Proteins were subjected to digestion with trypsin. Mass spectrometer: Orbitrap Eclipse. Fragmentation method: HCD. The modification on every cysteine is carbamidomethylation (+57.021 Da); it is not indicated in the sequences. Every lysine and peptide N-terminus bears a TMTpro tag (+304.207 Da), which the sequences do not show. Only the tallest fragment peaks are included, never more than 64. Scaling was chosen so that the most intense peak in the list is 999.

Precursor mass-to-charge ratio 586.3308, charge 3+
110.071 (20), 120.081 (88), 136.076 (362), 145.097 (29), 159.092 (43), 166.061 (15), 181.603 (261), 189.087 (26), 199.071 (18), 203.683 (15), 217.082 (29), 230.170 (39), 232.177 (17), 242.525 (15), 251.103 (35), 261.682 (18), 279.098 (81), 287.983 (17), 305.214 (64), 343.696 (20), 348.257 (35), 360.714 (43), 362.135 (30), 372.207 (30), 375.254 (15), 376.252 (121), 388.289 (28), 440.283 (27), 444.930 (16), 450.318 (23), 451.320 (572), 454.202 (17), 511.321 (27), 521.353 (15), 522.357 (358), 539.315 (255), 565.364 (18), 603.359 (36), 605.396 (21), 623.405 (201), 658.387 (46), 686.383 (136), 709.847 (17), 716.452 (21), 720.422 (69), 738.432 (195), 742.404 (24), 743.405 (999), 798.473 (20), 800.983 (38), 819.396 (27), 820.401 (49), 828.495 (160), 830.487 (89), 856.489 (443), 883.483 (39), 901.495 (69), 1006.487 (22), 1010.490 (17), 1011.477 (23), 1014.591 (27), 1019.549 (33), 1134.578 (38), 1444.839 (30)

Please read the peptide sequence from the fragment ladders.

The precursor, m/z 586.3308 with charge state 3+, has neutral mass 1755.971 Da.

y-ion ladder, read starting at the C-terminus, from H2O plus a proton (19.018):
y1 451.320: +432.302 = K(+304.21)
y2 522.357: +71.037 = A
y3 623.405: +101.048 = T
y4 738.432: +115.027 = D
y5 901.495: +163.063 = Y
Last y -> MH+ (whole peptide): 855.48 = a gap, left open

b ions in order from the N-terminus, measured from a proton (1.007):
b1 376.252: +375.245 = A with the terminal +304.21
b2 539.315: +163.063 = Y
b3 686.383: +147.068 = F
b4 743.405: +57.022 = G
b5 856.489: +113.084 = L/I
b6 1019.549: +163.060 = Y
b7 1134.578: +115.029 = D
MH+ minus water minus the last b ion: 604.39 = a gap, left open

The peptide comes out as AYFGIYDTAK, calculated mass 1755.969 Da. The ladders do not distinguish L from I.

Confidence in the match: 0.99
Fragment ions: 120.081 immonium F, 136.076 immonium Y, 189.087 internal DT-CO, 199.071 internal DT-H2O, 217.082 internal DT, 251.103 internal YD-CO, 261.682 y2++, 279.098 internal YD, 305.214 whole tag, 348.257 a1, 360.714 y4-H2O++, 376.252 b1, 451.320 y1, 511.321 a2, 522.357 y2, 539.315 b2, 605.396 y3-H2O, 623.405 y3, 658.387 a3, 686.383 b3, 720.422 y4-H2O, 738.432 y4, 743.405 b4, 828.495 a5, 856.489 b5, 883.483 y5-H2O, 901.495 y5, 1019.549 b6, 1134.578 b7